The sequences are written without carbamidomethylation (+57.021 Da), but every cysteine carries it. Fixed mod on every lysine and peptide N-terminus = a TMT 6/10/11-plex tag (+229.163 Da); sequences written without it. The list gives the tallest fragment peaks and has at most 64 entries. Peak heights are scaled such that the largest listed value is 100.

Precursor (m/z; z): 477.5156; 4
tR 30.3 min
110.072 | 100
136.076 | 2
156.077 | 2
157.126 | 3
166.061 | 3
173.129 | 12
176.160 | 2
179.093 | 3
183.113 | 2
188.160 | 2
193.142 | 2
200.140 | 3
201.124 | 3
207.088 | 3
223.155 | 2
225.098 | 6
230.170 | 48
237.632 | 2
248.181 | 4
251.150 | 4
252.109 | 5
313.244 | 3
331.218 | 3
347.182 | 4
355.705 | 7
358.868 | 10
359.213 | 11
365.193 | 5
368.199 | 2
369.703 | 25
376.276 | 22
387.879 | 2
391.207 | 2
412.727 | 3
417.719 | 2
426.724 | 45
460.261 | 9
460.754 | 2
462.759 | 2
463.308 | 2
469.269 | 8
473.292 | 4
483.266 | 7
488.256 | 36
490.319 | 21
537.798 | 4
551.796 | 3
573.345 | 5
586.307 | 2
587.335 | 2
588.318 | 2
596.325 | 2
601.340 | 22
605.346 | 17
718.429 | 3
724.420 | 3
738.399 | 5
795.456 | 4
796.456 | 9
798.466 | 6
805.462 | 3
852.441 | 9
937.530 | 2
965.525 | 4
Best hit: EEIHNIHSLDNK
Certainty: 0.99
Other contenders: -
Formula: C77[13C]8H137N21[15N]2O26
Calculated mass: 1906.0314 Da
Mass error: +1.0 ppm
Protein match: Pyridoxal phosphate homeostasis protein (PF3D7_0919700, Q8I2V6)
Position in protein: 39-50
Peak annotations: 110.072 = imm H | 173.129 = int SL-CO | 183.113 = int SL-H2O | 201.124 = int SL | 207.088 = int HS-H2O | 223.155 = int IH-CO | 225.098 = int HS | 230.170 = intact tag | 251.150 = int IH | 252.109 = int HN | 331.218 = a1 | 355.705 = y10++++ | 359.213 = b1 | 365.193 = int IHN | 368.199 = b7+++ | 369.703 = b4++ | 376.276 = y1 | 417.719 = b5-H2O++ | 426.724 = b5++ | 460.261 = a2 | 462.759 = y6-H2O++ | 473.292 = y2-NH3 | 483.266 = b6++ | 488.256 = b2 | 490.319 = y2 | 551.796 = b7++ | 573.345 = a3 | 586.307 = b8-H2O++ | 587.335 = y3-H2O | 588.318 = y3-NH3 | 601.340 = b3 | 605.346 = y3 | 718.429 = y4 | 738.399 = b4 | 805.462 = y5 | 852.441 = b5 | 937.530 = a6 | 965.525 = b6

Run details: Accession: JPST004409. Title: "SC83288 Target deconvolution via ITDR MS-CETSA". The sample under study is from Plasmodium falciparum. Experimental condition: run type: fraction series; material: live cells; treatment: SC83288 dose series and vehicle (DMSO); thermal challenge temperature: 37 °C; TMT channels: 10-point SC83288 concentration range and DMSO; fraction: 8. The digesting enzyme was trypsin. The instrument in this experiment was Q Exactive; ions were fragmented by HCD.